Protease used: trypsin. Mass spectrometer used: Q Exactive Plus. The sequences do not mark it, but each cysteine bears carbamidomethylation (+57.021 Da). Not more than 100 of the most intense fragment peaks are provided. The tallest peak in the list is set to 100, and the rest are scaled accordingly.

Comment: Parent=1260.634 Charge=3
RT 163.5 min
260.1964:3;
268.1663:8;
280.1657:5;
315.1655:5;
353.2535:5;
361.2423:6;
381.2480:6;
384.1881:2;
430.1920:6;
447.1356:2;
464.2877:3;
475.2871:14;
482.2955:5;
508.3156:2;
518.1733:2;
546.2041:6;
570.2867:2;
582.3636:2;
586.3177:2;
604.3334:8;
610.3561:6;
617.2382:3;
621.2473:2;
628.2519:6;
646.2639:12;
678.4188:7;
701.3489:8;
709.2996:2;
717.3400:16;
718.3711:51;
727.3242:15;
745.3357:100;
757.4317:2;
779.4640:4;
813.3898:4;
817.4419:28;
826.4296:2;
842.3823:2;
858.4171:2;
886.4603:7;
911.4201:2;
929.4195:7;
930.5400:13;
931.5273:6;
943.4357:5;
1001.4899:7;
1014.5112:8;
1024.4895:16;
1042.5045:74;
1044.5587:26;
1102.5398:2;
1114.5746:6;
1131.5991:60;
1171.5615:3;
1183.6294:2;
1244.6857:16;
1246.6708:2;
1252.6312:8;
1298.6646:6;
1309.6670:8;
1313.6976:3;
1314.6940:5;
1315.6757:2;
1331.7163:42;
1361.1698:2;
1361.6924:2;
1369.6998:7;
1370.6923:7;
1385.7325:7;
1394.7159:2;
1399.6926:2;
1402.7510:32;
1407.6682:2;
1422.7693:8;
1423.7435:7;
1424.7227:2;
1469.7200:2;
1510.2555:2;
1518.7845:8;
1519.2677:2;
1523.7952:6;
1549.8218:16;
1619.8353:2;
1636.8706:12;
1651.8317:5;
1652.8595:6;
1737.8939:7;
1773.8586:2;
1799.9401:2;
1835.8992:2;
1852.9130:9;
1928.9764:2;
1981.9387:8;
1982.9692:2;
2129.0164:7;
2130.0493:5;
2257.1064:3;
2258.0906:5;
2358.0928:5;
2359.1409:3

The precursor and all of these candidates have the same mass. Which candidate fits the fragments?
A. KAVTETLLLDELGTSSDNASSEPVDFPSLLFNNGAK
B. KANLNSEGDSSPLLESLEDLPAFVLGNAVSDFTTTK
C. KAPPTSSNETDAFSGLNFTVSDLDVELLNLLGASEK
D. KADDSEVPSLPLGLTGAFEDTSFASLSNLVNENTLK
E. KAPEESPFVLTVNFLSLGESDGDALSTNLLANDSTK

The answer is KADDSEVPSLPLGLTGAFEDTSFASLSNLVNENTLK, option D. Matched b and y ions stand at 3 for A, 1 for B, 3 for C, 34 for D and 1 for E.

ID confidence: confident
Marked peaks: b7 at 745.3357 | b10 at 1042.5045 | y10 at 1131.5991 | y6 at 718.3711 | y12 at 1331.7163 | y13 at 1402.7510 | y7 at 817.4419 | y9 at 1044.5587 | y11 at 1244.6857 | a7 at 717.3400 | y14 at 1549.8218 | b10-H2O at 1024.4895 | b7-H2O at 727.3242 | y4 at 475.2871 | y8 at 930.5400 | b6 at 646.2639 | y15 at 1636.8706 | y17 at 1852.9130 | b13 at 1309.6670 | y5 at 604.3334 | int. PLG at 268.1663 | b14 at 1422.7693 | b12 at 1252.6312 | y18 at 1981.9387 | a10 at 1014.5112 | y6-NH3 at 701.3489 | y13-NH3 at 1385.7325 | y16 at 1737.8939 | b9 at 929.4195 | y19 at 2129.0164 | y26^2 at 1369.6998 | b4 at 430.1920 | int. LPLG at 381.2480 | y3 at 361.2423 | y10-NH3 at 1114.5746 | b15 at 1523.7952 | b6-H2O at 628.2519 | b3 at 315.1655 | b17 at 1651.8317 | y12-NH3 at 1314.6940 | int. PLGLT at 482.2955 | y2 at 260.1964 | y21 at 2257.1064 | y12-H2O at 1313.6976 | int. DDSE at 447.1356 | b17^2 at 826.4296 | y26-NH3^2 at 1361.1698 | y5-H2O at 586.3177 | b9-H2O at 911.4201 | b11^2 at 570.2867 | y17-NH3 at 1835.8992 | int. PSLPL at 508.3156 | b8 at 842.3823 | y15-NH3 at 1619.8353